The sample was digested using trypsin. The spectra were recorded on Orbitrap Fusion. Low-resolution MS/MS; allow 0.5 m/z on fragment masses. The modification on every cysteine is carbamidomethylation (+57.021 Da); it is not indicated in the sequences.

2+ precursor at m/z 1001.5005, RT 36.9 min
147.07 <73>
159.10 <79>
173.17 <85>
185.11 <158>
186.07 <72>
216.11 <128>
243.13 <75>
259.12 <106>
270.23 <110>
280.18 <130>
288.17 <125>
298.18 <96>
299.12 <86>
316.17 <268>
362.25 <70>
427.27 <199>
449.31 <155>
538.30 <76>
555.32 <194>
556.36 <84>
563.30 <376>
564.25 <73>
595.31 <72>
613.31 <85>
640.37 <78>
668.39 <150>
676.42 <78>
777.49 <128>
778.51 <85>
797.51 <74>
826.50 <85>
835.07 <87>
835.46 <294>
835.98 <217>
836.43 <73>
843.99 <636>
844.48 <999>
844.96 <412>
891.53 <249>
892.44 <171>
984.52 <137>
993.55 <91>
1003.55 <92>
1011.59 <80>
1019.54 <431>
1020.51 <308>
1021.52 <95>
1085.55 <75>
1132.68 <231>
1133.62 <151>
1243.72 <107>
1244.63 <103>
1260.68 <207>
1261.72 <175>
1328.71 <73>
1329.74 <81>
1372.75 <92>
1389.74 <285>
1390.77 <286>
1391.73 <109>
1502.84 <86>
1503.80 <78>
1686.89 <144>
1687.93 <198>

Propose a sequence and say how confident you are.
WEPSIEQIQNTINSNTK (prob. 99%)

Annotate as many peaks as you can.
843.99 is y15++; 1019.54 is y9; 563.30 is y5; 1020.51 is y9 isotope; 1390.77 is y12 isotope; 1389.74 is y12; 316.17 is b2; 891.53 is y8; 1132.68 is y10; 1260.68 is y11; 1261.72 is y11 isotope; 892.44 is y8 isotope; 449.31 is y4; 1133.62 is y10 isotope; 1686.89 is y15; 777.49 is y7; 288.17 is a2; 1243.72 is y11-NH3; 1244.63 is y11-NH3 isotope; 298.18 is b2-H2O; 1372.75 is y12-NH3; 835.07 is y15-H2O++; 1502.84 is y13; 613.31 is b5; 676.42 is y6; 1503.80 is y13 isotope; 564.25 is y5 isotope; 147.07 is y1; 595.31 is b5-H2O; 362.25 is y3

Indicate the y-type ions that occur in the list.
y1, y3, y4, y5, y6, y7, y8, y9, y10, y11, y12, y13 and y15.

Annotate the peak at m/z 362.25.
The identity of the m/z 362.25 peak is y3: the last 3 residues (NTK), charge 1+.

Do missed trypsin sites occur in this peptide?
No.

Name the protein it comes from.
Aminotransferase (Nmar_0546, A9A229), residues 226 to 242.